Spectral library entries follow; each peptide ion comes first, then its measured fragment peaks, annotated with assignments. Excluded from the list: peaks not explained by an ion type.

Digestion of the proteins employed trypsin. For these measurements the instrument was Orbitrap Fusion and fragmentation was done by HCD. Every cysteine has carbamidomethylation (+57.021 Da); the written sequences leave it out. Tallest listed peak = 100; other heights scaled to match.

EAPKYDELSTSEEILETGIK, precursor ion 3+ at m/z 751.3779
660.391:100 y6
902.516:65 y8
1118.591:65 y10
547.308:60 y5
773.476:56 y7
418.266:52 y4
746.372:37 internal PKYDEL
1031.559:36 y9
173.092:23 a2
317.218:20 y3
633.286:20 internal PKYDE
928.441:20 b8-H2O
946.449:19 b8
201.123:17 y4-NH3(2+)
1219.636:16 y11
346.124:15 internal SEE
1015.472:14 b9-H2O
815.359:14 b7-H2O
183.076:14 b2-H2O
201.086:13 b2
1306.670:13 y12
1033.481:12 b9
1013.547:12 y9-H2O
884.507:11 y8-H2O
686.314:11 b6-H2O
508.238:11 b9-H2O(2+)
159.112:10 y3(2+)
401.201:9 internal LETG
330.165:8 internal ELS
ID confidence: near certain